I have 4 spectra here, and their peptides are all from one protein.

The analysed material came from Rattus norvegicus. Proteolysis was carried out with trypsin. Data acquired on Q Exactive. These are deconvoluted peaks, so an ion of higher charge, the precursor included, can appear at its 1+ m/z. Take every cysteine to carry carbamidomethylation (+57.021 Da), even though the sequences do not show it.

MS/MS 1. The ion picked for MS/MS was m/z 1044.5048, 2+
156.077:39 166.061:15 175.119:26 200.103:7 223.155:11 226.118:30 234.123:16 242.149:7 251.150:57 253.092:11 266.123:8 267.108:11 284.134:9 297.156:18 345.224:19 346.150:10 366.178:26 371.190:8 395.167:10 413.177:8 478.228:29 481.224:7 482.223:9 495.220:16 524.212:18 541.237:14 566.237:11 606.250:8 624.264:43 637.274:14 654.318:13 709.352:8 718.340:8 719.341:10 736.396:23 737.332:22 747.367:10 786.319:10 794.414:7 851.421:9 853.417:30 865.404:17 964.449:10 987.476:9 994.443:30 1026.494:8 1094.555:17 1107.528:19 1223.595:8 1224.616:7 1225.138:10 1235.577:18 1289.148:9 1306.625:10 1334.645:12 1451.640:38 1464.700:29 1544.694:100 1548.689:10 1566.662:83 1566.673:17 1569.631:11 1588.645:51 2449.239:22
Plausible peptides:
* LHDEEIQELQAQIQEQH [99%]
Interpreted peaks:
* 156.077 = y1+
* 223.155 = a2+
* 251.150 = b2+
* 266.123 = y2-H2O+
* 267.108 = y2-NH3+
* 284.134 = y2+
* 366.178 = b3+
* 371.190 = internal EIQ
* 395.167 = y3-H2O+
* 413.177 = y3+
* 495.220 = b4+
* 524.212 = y4-NH3+
* 541.237 = y4+
* 606.250 = b5-H2O+
* 624.264 = b5+
* 654.318 = y5+
* 719.341 = b6-H2O+
* 853.417 = y7+
* 865.404 = b7+
* 964.449 = y8-NH3+
* 994.443 = b8+
* 1094.555 = y9+
* 1107.528 = b9+
* 1223.595 = y10+
* 1235.577 = b10+
* 1306.625 = b11+
* 1334.645 = y11-NH3+

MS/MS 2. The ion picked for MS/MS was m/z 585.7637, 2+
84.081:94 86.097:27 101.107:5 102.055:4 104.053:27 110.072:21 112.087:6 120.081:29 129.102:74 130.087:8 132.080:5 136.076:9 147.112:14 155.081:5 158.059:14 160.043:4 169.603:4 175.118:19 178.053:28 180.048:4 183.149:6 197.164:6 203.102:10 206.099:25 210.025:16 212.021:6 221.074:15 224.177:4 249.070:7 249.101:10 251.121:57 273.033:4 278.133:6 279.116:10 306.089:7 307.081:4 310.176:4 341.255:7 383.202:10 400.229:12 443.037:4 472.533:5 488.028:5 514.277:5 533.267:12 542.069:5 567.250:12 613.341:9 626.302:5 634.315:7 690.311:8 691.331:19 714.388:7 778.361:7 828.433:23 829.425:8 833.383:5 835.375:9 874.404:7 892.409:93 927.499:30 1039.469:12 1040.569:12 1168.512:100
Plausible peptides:
* MFGGSGTSSRPS [99%]
Interpreted peaks:
* 104.053 = immonium M
* 112.087 = immonium R-NH3
* 120.081 = immonium F
* 203.102 = y2+
* 251.121 = a2+
* 279.116 = b2+
* 533.267 = y5+
* 634.315 = y6+
* 691.331 = y7+
* 778.361 = y8+
* 835.375 = y9+
* 874.404 = y10-H2O+
* 892.409 = y10+
* 1039.469 = y11+

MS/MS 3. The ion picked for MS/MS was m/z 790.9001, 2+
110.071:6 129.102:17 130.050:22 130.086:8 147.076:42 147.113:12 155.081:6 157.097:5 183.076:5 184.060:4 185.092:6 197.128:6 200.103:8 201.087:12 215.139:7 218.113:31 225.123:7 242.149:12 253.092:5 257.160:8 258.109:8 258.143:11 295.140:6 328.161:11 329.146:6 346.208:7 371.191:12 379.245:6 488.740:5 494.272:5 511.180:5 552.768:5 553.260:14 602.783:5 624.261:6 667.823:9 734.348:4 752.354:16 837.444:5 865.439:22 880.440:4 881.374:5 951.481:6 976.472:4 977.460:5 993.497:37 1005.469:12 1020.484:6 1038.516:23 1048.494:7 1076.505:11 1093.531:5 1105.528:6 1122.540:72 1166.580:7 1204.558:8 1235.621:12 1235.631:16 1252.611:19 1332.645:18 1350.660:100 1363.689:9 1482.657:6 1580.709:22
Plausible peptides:
* KLHDEEIQELQAQ [99%]
Interpreted peaks:
* 110.071 = immonium H
* 130.050 = y1-NH3+
* 147.076 = y1+
* 200.103 = y2-H2O+
* 201.087 = y2-NH3+
* 218.113 = y2+
* 242.149 = internal IQ
* 253.092 = internal HD
* 258.109 = internal QE
* 328.161 = y3-H2O+
* 329.146 = y3-NH3+
* 371.191 = internal EIQ
* 379.245 = b3+
* 488.740 = b8-NH3++
* 494.272 = b4+
* 511.180 = internal HDEE
* 552.768 = b9-H2O++
* 553.260 = b9-NH3++
* 734.348 = b6-H2O+
* 752.354 = b6+
* 837.444 = a7+
* 865.439 = b7+
* 976.472 = b8-NH3+
* 993.497 = b8+
* 1122.540 = b9+
* 1235.631 = b10+
* 1363.689 = b11+

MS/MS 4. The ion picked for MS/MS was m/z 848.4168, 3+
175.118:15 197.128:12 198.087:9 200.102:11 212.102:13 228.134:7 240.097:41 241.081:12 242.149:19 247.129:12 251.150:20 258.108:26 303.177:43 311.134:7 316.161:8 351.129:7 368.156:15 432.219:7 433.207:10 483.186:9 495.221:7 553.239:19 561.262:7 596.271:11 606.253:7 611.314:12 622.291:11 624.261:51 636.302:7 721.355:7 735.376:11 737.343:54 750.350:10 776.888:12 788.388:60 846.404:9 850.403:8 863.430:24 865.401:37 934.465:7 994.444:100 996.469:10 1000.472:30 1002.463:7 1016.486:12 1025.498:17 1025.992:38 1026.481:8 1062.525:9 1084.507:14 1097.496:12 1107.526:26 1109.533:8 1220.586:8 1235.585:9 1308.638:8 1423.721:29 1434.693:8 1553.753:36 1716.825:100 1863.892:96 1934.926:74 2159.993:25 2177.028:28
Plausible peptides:
* LHDEEIQELQAQIQEQHVQID [99%]
Interpreted peaks:
* 247.129 = y2+
* 251.150 = b2+
* 433.207 = b7++
* 495.221 = b4+
* 606.253 = b5-H2O+
* 611.314 = y5+
* 624.261 = b5+
* 721.355 = y6-H2O+
* 737.343 = b6+
* 850.403 = y7-H2O+
* 865.401 = b7+
* 994.444 = b8+
* 996.469 = y8+
* 1026.481 = b17-H2O++
* 1107.526 = b9+
* 1220.586 = y10-NH3+
* 1235.585 = b10+
* 1308.638 = y11+
* 1434.693 = b12+

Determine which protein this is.
Vimentin (Vim, P31000).

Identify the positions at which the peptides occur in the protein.
MFGGSGTSSRPS (14-25), KLHDEEIQELQAQ (236-248), LHDEEIQELQAQIQEQH (237-253), LHDEEIQELQAQIQEQHVQID (237-257).

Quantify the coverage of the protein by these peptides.
The peptides cover 34 of the 466 residues, i.e. 7%.